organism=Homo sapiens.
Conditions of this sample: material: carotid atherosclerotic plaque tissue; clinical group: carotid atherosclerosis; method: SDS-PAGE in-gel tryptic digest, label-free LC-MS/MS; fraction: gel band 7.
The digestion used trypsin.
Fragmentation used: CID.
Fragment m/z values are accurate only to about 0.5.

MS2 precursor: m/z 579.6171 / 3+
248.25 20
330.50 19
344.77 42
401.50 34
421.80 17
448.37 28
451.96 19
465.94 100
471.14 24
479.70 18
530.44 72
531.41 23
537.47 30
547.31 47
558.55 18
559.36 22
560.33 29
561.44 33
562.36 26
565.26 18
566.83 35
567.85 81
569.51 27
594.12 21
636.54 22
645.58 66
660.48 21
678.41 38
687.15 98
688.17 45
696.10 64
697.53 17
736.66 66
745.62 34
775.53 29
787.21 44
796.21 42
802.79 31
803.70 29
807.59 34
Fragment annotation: y(2) 248.25, b(5)++ 344.77, b(6)++ 401.50, y(4) 448.37, b(7)++ 465.94, b(8)++ 530.44, b(4)-H2O or y(5)-H2O 559.36, b(4)-NH3 or y(5)-NH3 560.33, b(10)-H2O++ 636.54, b(10)++ 645.58, y(6)-H2O or a(5) 660.48, y(6) 678.41, b(11)++ 696.10, b(12)++ 745.62, b(13)++ 796.21, y(7) 807.59
Best hit: QERYE(-h2o)IEETETVTK (60%); QE(-h2o)RYEIEETETVTK (25%); something unlisted (15%)
These differ only in where the modification sits.
Taxon: Homo sapiens
Observed mass: 1735.829 Da